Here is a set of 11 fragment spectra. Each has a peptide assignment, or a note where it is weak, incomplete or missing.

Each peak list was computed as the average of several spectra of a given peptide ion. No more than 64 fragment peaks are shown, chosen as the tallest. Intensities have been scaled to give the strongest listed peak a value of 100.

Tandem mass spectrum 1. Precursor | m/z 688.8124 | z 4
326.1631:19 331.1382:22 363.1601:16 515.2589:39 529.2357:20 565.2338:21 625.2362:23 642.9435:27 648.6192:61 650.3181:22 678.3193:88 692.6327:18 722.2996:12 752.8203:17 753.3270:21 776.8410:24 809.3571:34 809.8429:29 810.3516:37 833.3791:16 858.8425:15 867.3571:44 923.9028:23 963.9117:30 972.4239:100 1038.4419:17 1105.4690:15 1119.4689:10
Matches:
1. AIMAQYMPLDNQGDVQSHSHHIEM (prob. 90%)
Peak assignments:
529.2357	y4
753.3270	y6
1105.4690	y9
752.8203	y13^2
809.8429	y14^2
867.3571	y15^2
923.9028	y16^2
972.4239	y17^2
648.6192	y17^3
1119.4689	y19^2
515.2589	b5
678.3193	b6
809.3571	b7
858.8425	y15-17^2
963.9117	y17-17^2
650.3181	a6
326.1631	int PLD
331.1382	int MAQ
363.1601	int AQY
810.3516	y14^2 isotope

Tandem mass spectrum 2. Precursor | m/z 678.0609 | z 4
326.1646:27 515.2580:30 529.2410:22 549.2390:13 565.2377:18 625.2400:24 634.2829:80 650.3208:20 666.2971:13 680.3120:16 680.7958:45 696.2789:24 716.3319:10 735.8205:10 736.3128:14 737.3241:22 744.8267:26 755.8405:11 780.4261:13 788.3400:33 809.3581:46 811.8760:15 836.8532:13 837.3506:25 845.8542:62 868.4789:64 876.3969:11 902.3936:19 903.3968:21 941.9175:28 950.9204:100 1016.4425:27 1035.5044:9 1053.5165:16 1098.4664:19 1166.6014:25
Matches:
1. AIMAQYMPLDSQGDVQSHAHHIEM (prob. 90%)
Peak assignments:
529.2410	y4
666.2971	y5
737.3241	y6
680.7958	y12^2
744.8267	y13^2
788.3400	y14^2
845.8542	y15^2
902.3936	y16^2
950.9204	y17^2
634.2829	y17^3
1016.4425	y18^2
515.2580	b5
809.3581	b7
735.8205	y13-18^2
736.3128	y13-17^2
836.8532	y15-18^2
837.3506	y15-17^2
941.9175	y17-18^2
326.1646	int PLD

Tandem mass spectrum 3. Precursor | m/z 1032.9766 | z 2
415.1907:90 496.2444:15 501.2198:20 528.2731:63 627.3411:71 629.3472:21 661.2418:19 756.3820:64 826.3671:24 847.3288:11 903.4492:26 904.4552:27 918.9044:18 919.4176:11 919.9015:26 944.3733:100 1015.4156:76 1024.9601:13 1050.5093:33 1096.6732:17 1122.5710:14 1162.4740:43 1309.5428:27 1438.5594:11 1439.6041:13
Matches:
1. DLWIVEFFAPWC[+57.0215]GHC[+57.0215]K (prob. 99%)
Peak assignments:
501.2198	y4
661.2418	y5
847.3288	y6
944.3733	y7
1015.4156	y8
1162.4740	y9
1309.5428	y10
918.9044	y14^2
415.1907	b3
528.2731	b4
627.3411	b5
756.3820	b6
903.4492	b7
1050.5093	b8
904.4552	b7 isotope
919.4176	y14^2 isotope

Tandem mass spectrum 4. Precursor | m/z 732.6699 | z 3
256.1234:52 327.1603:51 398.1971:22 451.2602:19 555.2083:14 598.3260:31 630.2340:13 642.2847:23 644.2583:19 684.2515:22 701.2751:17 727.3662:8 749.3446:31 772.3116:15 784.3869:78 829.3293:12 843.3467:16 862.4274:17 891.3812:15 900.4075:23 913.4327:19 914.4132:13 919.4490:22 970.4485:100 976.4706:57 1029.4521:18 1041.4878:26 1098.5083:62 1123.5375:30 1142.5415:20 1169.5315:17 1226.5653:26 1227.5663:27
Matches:
1. [+42.0106]-AAAAAGGENSGAGAGAGEGEFYLR (prob. 99%)
Peak assignments:
451.2602	y3
598.3260	y4
727.3662	y5
784.3869	y6
913.4327	y7
970.4485	y8
1041.4878	y9
1169.5315	y11
256.1234	b3
327.1603	b4
398.1971	b5
891.3812	y19-17^2

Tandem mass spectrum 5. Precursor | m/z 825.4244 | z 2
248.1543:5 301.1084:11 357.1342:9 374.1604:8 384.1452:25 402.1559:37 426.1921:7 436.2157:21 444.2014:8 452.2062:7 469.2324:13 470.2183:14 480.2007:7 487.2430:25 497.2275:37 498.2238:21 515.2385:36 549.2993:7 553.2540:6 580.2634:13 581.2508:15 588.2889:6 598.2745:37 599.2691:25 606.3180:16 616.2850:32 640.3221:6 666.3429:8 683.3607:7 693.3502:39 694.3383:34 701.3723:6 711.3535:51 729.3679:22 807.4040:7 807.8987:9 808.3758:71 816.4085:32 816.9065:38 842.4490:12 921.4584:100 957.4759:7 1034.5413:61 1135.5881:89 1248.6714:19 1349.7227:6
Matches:
1. AN[+0.9840]NTLTIIDSGIGMTK (prob. 60%)
2. ANN[+0.9840]TLTIIDSGIGMTK (prob. 40%)
Same sequence; the site is what is uncertain.
Peak assignments for the leading candidate:
248.1543	y2
436.2157	y4
549.2993	y5
606.3180	y6
693.3502	y7
808.3758	y8
921.4584	y9
1034.5413	y10
1135.5881	y11
1248.6714	y12
1349.7227	y13
301.1084	b3
402.1559	b4
515.2385	b5
616.2850	b6
729.3679	b7
842.4490	b8
957.4759	b9
384.1452	b4-18
497.2275	b5-18
598.2745	b6-18
711.3535	b7-18
374.1604	a4
487.2430	a5
588.2889	a6
701.3723	a7
816.4085	p-18^2
816.9065	p-17^2
444.2014	int N[+0.9840]NTL
498.2238	b5-18 isotope
599.2691	b6-18 isotope

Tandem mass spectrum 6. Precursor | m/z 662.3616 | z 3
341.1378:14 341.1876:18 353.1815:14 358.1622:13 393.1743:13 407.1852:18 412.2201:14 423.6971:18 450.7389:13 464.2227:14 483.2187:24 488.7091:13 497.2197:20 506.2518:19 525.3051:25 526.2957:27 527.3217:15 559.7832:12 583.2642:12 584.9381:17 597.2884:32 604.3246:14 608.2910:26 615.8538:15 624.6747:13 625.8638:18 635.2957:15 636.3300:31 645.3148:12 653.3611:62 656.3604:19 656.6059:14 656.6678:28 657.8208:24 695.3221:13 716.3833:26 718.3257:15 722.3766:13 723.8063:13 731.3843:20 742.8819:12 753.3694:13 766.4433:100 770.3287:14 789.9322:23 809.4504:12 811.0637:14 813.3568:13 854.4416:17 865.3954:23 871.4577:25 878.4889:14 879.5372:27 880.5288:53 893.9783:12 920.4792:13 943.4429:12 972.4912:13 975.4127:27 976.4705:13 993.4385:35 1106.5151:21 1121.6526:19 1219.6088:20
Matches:
1. DKYVETQQ[+0.9840]LLLQIAGHK (prob. 70%)
2. DKYVETQ[+0.9840]QLLLQIAGHK (prob. 30%)
Same sequence; the site is what is uncertain.
Peak assignments for the leading candidate:
341.1876	y3
412.2201	y4
525.3051	y5
653.3611	y6
766.4433	y7
879.5372	y8
1121.6526	y10
789.9322	y14^2
871.4577	y15^2
407.1852	b3
506.2518	b4
635.2957	b5
993.4385	b8
497.2197	b8^2
1106.5151	b9
1219.6088	b10
636.3300	y6-17
731.3843	y13-18^2
718.3257	b6-18
423.6971	b7-18^2
975.4127	b8-18
488.7091	b8-17^2
656.6678	p-17^3

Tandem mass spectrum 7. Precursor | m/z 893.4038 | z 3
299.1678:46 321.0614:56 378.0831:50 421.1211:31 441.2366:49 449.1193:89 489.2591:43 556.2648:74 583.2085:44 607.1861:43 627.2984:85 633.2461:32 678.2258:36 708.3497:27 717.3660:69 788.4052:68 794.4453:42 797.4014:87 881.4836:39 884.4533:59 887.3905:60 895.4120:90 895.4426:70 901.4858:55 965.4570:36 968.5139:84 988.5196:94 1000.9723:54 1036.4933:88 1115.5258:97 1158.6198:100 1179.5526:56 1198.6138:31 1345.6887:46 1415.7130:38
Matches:
1. C[+57.0215]C[+57.0215]GAGTAADTEAVTDMVSSQLQLHR (prob. 90%)
Peak assignments:
794.4453	y6
881.4836	y7
441.2366	y7^2
968.5139	y8
1198.6138	y10
965.4570	y17^2
1000.9723	y18^2
1036.4933	y19^2
1115.5258	y21^2
1179.5526	y23^2
321.0614	b2
378.0831	b3
449.1193	b4
607.1861	b6
678.2258	b7
421.1211	a4
887.3905	p-18^3

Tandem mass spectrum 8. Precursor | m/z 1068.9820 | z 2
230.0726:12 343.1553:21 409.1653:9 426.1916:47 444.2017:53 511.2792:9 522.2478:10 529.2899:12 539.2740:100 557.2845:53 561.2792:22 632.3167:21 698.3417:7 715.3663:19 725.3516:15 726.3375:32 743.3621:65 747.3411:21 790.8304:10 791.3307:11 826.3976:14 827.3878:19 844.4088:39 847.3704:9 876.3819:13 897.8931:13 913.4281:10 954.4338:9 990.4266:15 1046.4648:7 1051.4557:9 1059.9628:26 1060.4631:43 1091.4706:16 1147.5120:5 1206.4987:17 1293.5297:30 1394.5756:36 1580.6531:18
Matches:
1. DNLTLWTSDTNEDAGDEIK (prob. 99%)
Peak assignments:
561.2792	y5
632.3167	y6
747.3411	y7
876.3819	y8
990.4266	y9
1091.4706	y10
1206.4987	y11
1293.5297	y12
1394.5756	y13
1580.6531	y14
790.8304	y14^2
847.3704	y15^2
897.8931	y16^2
954.4338	y17^2
230.0726	b2
343.1553	b3
444.2017	b4
557.2845	b5
743.3621	b6
844.4088	b7
1046.4648	b9
1147.5120	b10
426.1916	b4-18
539.2740	b5-18
725.3516	b6-18
726.3375	b6-17
826.3976	b7-18
827.3878	b7-17
913.4281	b8-18
529.2899	a5
715.3663	a6
1059.9628	p-18^2
1060.4631	p-17^2
791.3307	y14^2 isotope

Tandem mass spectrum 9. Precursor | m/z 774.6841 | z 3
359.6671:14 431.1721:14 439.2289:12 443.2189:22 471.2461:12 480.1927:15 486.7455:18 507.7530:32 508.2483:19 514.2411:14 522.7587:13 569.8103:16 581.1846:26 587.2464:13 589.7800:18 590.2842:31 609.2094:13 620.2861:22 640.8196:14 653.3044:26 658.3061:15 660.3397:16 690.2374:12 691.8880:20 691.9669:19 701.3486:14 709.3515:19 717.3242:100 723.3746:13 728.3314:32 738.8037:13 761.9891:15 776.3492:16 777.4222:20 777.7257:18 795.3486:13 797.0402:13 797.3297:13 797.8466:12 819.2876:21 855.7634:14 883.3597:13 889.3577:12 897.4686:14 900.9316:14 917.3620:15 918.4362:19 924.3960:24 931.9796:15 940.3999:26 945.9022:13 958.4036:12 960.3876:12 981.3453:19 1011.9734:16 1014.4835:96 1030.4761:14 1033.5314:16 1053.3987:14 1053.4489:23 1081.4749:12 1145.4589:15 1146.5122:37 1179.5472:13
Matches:
1. DVIDGDLC[+57.0215]EQYPSLPADMQR (prob. 90%)
Peak assignments:
620.2861	y5
717.3242	y6
1014.4835	y9
507.7530	y9^2
653.3044	y11^2
797.8466	y13^2
940.3999	y16^2
443.2189	b4
728.3314	b7
1145.4589	b10
581.1846	int C[+57.0215]EQY
508.2483	y9^2 isotope

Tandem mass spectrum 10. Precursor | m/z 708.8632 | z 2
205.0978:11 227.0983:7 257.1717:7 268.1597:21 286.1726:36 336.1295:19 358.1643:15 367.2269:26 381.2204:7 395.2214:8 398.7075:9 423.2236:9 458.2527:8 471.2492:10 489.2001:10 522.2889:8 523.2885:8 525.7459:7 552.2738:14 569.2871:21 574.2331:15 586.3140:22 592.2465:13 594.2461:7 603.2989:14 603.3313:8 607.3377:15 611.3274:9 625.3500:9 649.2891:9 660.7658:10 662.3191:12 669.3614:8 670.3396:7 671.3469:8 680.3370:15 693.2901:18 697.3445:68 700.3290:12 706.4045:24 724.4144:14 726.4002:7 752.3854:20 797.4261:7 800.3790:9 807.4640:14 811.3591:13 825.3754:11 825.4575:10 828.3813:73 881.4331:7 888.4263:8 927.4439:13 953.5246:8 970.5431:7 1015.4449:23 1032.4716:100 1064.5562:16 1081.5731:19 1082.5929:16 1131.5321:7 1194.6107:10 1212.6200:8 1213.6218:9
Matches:
1. ALTVPELTQQMW (prob. 99%)
Peak assignments:
205.0978	y1
336.1295	y2
592.2465	y4
693.2901	y5
1032.4716	y8
1131.5321	y9
286.1726	b3
611.3274	b6
724.4144	b7
825.4575	b8
953.5246	b9
1081.5731	b10
1212.6200	b11
574.2331	y4-18
1015.4449	y8-17
268.1597	b3-18
367.2269	b4-18
706.4045	b7-18
807.4640	b8-18
1064.5562	b10-17
1194.6107	b11-18
700.3290	p-17^2
227.0983	int PE
358.1643	int TQQ
471.2492	int LTQQ
489.2001	int TQQM
569.2871	int PELTQ
697.3445	int PELTQQ
1082.5929	b10 isotope
1213.6218	b11 isotope

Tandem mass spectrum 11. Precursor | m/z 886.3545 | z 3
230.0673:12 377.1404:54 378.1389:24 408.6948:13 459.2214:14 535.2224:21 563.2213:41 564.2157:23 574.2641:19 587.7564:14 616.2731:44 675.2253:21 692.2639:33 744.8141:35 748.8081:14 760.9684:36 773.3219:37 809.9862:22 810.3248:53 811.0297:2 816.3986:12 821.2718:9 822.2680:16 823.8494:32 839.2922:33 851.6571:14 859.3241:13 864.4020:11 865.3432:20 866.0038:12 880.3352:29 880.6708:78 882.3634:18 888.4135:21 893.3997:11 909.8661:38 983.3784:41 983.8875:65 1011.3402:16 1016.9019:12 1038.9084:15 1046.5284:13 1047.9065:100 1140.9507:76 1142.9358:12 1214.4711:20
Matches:
1. DNFWEM[+15.9949]GDTGPC[+57.0215]GPC[+57.0215]TEIHFDR (prob. 99%)
Peak assignments:
574.2641	y4
816.3986	y6
408.6948	y6^2
459.2214	y7^2
587.7564	y9^2
616.2731	y10^2
744.8141	y12^2
773.3219	y13^2
823.8494	y14^2
909.8661	y16^2
983.3784	y17^2
1047.9065	y18^2
1140.9507	y19^2
760.9684	y19^3
1214.4711	y20^2
809.9862	y20^3
377.1404	b3
563.2213	b4
692.2639	b5
839.2922	b6
1011.3402	b8
1038.9084	y18-18^2
675.2253	b5-17
821.2718	b6-18
822.2680	b6-17
535.2224	a4
880.3352	p-18^3
880.6708	p-17^3
378.1389	b3 isotope
564.2157	b4 isotope
810.3248	y20^3 isotope
983.8875	y17^2 isotope

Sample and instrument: The sample was prepared from Zea mays. Peptide fragmentation: CID.